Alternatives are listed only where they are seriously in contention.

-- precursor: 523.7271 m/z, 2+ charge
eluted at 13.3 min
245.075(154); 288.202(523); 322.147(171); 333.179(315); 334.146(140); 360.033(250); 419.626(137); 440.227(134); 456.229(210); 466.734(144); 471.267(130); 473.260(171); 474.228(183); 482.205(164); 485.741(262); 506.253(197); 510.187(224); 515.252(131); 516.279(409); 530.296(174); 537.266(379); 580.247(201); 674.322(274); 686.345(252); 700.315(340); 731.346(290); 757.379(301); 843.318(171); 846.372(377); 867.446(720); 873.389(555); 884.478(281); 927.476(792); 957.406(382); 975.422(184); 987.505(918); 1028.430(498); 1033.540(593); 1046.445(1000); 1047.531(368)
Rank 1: AEDGHGFEGK
How sure: 99%
Elemental formula: C44H63N13O17 | Calculated mass: 1045.4465 Da | Precursor error: -6.5 ppm | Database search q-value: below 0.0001 | Taxon: Caulobacter vibrioides | Measured neutral mass: 1045.440 Da
Identified fragments: 1046.445 = precursor | 957.406 = y9-H2O | 537.266 = y5 | 846.372 = y8 | 333.179 = y3 | 731.346 = y7 | 674.322 = y6 | 510.187 = b5 | 975.422 = y9 | 843.318 = b8

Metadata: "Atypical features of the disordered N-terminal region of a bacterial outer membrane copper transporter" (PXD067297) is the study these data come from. Material from Caulobacter vibrioides NA1000 was analysed. The peptides result from digestion with trypsin. Instrument of acquisition: timsTOF Pro.